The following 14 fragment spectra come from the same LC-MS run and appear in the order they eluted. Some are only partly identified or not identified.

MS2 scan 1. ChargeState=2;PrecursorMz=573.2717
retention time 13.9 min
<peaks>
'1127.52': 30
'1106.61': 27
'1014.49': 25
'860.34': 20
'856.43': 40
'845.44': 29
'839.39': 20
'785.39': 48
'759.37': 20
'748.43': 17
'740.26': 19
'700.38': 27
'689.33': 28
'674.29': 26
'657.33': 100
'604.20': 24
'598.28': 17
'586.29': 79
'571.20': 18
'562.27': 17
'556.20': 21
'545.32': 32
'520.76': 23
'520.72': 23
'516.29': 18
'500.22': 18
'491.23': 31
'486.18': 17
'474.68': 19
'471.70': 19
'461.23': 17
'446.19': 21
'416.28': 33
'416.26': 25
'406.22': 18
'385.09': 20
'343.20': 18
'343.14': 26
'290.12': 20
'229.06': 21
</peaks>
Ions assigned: 290.12 = b3+, 343.14 = b4-H2O+, 586.29 = y5+, 657.33 = y6+, 674.29 = b7+, 785.39 = y7+, 839.39 = y8-NH3+, 856.43 = y8+, 1014.49 = y10+
Potential peptides:
1) MASAQANQ(deam)PAR	weak, 60%
2) MASAQAN(deam)QPAR	very weak, 30%
The site of the modification is ambiguous.
Taxon: Caulobacter vibrioides

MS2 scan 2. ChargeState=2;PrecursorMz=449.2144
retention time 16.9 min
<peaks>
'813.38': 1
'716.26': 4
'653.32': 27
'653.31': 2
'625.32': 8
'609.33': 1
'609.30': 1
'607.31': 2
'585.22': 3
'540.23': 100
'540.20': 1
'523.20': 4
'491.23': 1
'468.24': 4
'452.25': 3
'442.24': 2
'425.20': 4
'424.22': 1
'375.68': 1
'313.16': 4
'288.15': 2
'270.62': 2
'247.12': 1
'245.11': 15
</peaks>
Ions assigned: 245.11 = y2+, 270.62 = b4++, 288.15 = b2+, 375.68 = b6++, 425.20 = b3+, 523.20 = b4-NH3+, 540.23 = b4+, 653.32 = b5+
Potential peptides:
1) RMHDIPE	strong, 95%
Error: -3.5 ppm; Matched intensity: 80%; Taxon: Caulobacter vibrioides

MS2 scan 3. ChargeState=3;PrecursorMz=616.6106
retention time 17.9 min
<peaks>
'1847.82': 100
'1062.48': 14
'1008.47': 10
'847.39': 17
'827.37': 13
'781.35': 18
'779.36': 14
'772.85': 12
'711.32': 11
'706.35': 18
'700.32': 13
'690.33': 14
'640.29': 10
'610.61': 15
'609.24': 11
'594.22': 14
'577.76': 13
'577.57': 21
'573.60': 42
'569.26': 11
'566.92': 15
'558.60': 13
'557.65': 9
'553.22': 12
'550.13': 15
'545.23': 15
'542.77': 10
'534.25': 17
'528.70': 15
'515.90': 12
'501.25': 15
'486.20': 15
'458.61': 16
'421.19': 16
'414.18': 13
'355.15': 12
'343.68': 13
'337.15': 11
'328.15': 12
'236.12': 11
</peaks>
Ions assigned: 328.15 = y6++, 421.19 = y4+, 569.26 = y11++, 610.61 = precursor-H2O+++, 640.29 = b6+, 711.32 = b7+, 772.85 = y15-H2O++, 1847.82 = precursor+
Potential peptides:
1) MPGPEQAAPQADPHAGHH	weak, 55%

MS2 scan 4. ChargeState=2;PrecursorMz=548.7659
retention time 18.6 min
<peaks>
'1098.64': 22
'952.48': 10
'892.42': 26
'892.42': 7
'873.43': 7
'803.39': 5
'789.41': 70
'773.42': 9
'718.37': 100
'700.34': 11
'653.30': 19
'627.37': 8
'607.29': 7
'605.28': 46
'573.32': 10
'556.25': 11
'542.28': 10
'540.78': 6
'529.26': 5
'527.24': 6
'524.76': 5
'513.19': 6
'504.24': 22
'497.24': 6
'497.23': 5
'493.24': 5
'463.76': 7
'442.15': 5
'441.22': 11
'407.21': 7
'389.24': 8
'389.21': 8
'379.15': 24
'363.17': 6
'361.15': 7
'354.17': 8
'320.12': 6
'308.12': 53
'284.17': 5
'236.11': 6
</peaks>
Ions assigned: 308.12 = b3+, 361.15 = b4-H2O+, 379.15 = b4+, 389.21 = y3+, 504.24 = y4+, 605.28 = y5+, 700.34 = y6-H2O+, 718.37 = y6+, 789.41 = y7+, 952.48 = y8+
Potential peptides:
1) SGYALTDNQK	very strong, 99%
Error: -2.2 ppm; Matched intensity: 58%; Taxon: Caulobacter vibrioides

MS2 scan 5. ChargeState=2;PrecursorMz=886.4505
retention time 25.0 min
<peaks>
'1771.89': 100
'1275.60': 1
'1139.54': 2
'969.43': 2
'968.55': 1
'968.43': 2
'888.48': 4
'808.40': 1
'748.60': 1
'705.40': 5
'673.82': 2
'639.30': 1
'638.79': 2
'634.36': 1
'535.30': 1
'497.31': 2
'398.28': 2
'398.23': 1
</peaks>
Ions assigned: 497.31 = b6+, 634.36 = b7+, 673.82 = y12++, 705.40 = b8+, 808.40 = y7+, 968.43 = y8+, 969.43 = y8+ iso1, 1275.60 = y11+, 1771.89 = precursor+
Potential peptides:
1) ALVAAAHAVC(cam)PYSNATR	strong, 90%
Error: +1.6 ppm; Matched intensity: 89%; Taxon: Caulobacter vibrioides

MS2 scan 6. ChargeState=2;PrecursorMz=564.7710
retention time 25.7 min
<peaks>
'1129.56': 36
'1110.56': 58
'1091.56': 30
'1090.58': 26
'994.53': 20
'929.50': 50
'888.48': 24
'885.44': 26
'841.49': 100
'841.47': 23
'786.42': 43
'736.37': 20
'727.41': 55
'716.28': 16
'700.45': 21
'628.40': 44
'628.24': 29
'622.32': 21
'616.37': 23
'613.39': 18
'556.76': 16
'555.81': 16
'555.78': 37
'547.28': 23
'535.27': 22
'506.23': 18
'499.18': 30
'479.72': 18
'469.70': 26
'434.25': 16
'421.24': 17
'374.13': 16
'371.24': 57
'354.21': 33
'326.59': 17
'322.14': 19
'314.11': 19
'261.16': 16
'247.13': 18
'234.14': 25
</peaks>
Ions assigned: 261.16 = y3+, 322.14 = b3+, 622.32 = y6+, 736.37 = y7+
Potential peptides:
1) TGYANFDVGGK	moderate, 70%

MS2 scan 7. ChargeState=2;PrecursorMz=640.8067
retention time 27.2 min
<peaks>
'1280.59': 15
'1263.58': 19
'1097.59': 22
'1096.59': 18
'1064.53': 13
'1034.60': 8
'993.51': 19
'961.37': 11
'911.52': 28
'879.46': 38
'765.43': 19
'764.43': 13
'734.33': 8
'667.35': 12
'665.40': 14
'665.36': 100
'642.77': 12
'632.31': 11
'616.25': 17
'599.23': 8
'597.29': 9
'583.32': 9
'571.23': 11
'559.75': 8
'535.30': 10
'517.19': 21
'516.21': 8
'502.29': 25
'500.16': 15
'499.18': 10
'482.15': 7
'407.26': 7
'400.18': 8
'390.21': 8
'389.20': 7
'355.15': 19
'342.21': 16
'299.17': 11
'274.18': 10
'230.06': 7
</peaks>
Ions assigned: 274.18 = y2+, 400.18 = internal ANN(deam)V, 499.18 = b5-H2O+, 500.16 = b5-NH3+, 502.29 = y4+, 517.19 = b5+, 599.23 = b6-NH3+, 616.25 = b6+, 632.31 = precursor-NH3++, 665.36 = y5+, 764.43 = y6+, 879.46 = y7+, 993.51 = y8+, 1064.53 = y9+
Potential peptides:
1) TDANN(deam)VYIDVR	strong, 95%
Error: -4.4 ppm; Matched intensity: 49%; Taxon: Caulobacter vibrioides

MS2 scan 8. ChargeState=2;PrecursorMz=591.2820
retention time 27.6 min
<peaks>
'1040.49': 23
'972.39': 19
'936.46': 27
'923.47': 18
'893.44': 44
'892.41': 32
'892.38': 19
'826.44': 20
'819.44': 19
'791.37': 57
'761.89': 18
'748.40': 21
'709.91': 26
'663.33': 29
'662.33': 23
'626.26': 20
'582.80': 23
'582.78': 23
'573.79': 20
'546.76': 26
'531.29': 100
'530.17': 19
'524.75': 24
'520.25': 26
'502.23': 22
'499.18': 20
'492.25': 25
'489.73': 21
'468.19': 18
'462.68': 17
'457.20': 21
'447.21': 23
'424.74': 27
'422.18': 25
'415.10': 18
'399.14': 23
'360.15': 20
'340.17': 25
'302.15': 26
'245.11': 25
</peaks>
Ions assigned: 492.25 = a5+, 502.23 = b5-H2O+, 520.25 = b5+, 531.29 = y5+, 546.76 = y10-H2O++, 582.78 = precursor-NH3++, 662.33 = y6+, 791.37 = y7+, 892.41 = y8+
Potential peptides:
1) AAFTQ(deam)MGEAVR	moderate, 75%

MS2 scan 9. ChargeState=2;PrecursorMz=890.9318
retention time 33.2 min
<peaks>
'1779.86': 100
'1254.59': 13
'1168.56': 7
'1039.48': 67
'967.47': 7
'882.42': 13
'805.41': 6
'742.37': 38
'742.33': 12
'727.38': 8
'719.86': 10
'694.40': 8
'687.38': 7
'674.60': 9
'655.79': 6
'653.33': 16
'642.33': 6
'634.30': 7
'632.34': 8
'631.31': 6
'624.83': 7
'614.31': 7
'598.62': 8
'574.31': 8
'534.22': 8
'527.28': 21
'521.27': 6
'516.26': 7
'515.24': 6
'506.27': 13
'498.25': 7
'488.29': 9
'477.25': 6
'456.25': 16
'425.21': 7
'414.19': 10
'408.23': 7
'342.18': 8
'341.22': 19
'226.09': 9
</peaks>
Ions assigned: 341.22 = b4+, 414.19 = internal SQPT, 456.25 = b5+, 506.27 = internal PTVHA, 527.28 = b6+, 534.22 = y5+, 614.31 = b7+, 742.33 = y7+, 742.37 = b8+, 882.42 = precursor-NH3++, 1039.48 = y10+, 1254.59 = y12+
Potential peptides:
1) GGLIDASQPTVHAPTMGE	strong, 90%
Error: +1.6 ppm; Matched intensity: 44%; Taxon: Caulobacter vibrioides

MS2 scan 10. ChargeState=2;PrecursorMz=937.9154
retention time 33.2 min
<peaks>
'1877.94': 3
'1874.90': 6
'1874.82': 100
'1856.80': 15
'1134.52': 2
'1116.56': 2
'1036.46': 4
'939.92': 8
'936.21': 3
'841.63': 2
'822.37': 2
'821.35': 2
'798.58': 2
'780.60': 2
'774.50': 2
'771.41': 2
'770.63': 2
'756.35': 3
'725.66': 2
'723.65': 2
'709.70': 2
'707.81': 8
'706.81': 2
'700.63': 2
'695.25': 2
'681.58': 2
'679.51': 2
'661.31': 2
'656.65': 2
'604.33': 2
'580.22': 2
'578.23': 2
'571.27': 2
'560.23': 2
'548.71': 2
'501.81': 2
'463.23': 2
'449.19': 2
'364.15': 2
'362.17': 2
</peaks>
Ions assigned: 364.15 = b3+, 449.19 = y3+, 463.23 = b4+, 560.23 = b5-H2O+, 578.23 = y4+, 706.81 = y11++, 756.35 = y12++, 821.35 = y6+, 822.37 = b7-H2O+, 1036.46 = b9-H2O+, 1134.52 = y9+, 1874.82 = precursor+
Potential peptides:
1) ESFVDYVVDKDEC(cam)NR	strong, 85%
Error: +0.5 ppm; Matched intensity: 60%; Taxon: Caulobacter vibrioides

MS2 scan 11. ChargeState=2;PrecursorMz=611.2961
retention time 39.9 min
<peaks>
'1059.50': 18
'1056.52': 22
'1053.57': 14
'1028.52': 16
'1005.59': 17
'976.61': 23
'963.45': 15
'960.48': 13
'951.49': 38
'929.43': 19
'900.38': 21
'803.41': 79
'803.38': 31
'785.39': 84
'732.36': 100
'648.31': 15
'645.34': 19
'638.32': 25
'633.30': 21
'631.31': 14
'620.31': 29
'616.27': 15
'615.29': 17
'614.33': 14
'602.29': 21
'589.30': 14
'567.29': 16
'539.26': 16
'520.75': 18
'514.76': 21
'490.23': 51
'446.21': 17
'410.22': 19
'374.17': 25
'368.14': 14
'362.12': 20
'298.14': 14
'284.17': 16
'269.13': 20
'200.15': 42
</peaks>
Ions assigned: 490.23 = b5+, 589.30 = b6+, 602.29 = precursor-H2O++, 615.29 = y6-H2O+, 633.30 = y6+, 732.36 = y7+, 785.39 = y8-H2O+, 803.41 = y8+, 1028.52 = a11+, 1056.52 = b11+
Potential peptides:
1) GDVFAVSHSGVF	weak, 45%

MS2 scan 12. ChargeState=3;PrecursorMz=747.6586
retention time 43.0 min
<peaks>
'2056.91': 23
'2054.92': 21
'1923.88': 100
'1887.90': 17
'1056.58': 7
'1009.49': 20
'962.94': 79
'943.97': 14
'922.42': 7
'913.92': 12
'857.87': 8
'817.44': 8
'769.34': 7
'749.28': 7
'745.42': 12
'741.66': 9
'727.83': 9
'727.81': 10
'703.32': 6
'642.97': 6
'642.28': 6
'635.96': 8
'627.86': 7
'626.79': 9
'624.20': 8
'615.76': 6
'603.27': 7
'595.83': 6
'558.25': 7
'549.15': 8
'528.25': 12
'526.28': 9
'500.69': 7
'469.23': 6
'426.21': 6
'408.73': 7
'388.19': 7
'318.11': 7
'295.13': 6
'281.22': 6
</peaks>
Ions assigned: 318.11 = b3+, 408.73 = y7++, 528.25 = b5+, 741.66 = precursor-H2O+++, 745.42 = y6+, 913.92 = y17++, 1923.88 = y18+, 2054.92 = y19+
Potential peptides:
1) DAMPIADEAGDEATADLLTQR plus a calcium ion in place of two protons (+37.947 Da), site not determined	very weak, 35%

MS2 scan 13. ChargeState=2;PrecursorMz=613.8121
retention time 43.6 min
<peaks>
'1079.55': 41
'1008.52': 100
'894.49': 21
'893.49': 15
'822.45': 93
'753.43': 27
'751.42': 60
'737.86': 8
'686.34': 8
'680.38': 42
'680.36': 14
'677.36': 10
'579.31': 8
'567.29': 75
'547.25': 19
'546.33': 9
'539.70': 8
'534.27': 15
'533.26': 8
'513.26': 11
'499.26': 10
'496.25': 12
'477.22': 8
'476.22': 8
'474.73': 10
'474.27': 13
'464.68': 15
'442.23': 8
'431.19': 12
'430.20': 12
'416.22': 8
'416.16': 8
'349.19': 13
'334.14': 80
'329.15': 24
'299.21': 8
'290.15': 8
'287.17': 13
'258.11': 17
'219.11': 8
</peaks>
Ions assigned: 219.11 = b2+, 258.11 = internal ADA, 329.15 = internal ADAA, 334.14 = b3+, 349.19 = y3+, 476.22 = b5+, 496.25 = y4+, 547.25 = b6+, 567.29 = y5+, 680.38 = y6+, 751.42 = y7+, 822.45 = y8+, 893.49 = y9+, 1008.52 = y10+, 1079.55 = y11+
Potential peptides:
1) FADAAAIAFMAK	very strong, 99%
Error: -5.6 ppm; Matched intensity: 68%; Taxon: Caulobacter vibrioides

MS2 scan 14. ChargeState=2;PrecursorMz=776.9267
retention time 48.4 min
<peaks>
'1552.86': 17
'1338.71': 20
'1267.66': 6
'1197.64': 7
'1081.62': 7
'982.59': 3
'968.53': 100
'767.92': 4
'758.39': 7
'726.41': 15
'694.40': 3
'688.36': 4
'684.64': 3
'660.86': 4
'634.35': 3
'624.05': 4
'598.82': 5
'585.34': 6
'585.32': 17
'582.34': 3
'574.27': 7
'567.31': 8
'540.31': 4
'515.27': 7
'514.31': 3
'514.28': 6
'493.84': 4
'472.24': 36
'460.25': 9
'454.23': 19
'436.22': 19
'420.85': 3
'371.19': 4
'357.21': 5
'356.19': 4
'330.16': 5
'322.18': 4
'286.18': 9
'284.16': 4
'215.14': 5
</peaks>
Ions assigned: 215.14 = b2+, 286.18 = b3+, 322.18 = y2+, 357.21 = b4+, 371.19 = internal LAAD, 454.23 = b5-H2O+, 472.24 = b5+, 567.31 = b6-H2O+, 574.27 = y4+, 585.32 = b6+, 598.82 = y10++, 634.35 = y11++, 660.86 = y12-H2O++, 726.41 = y13++, 758.39 = y6+, 767.92 = precursor-H2O++, 968.53 = y8+, 1081.62 = y9+, 1267.66 = y11+, 1338.71 = y12+
Potential peptides:
1) TLAADIPLAIDHFR	very strong, 99%
Error: -1.3 ppm; Matched intensity: 70%; Taxon: Caulobacter vibrioides

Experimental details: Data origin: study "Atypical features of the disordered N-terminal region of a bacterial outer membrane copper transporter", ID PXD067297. Sample origin: Caulobacter vibrioides NA1000. Sample conditions: strain: NA1000; medium: PYE. Proteolytic enzyme: trypsin. Spectra from timsTOF Pro.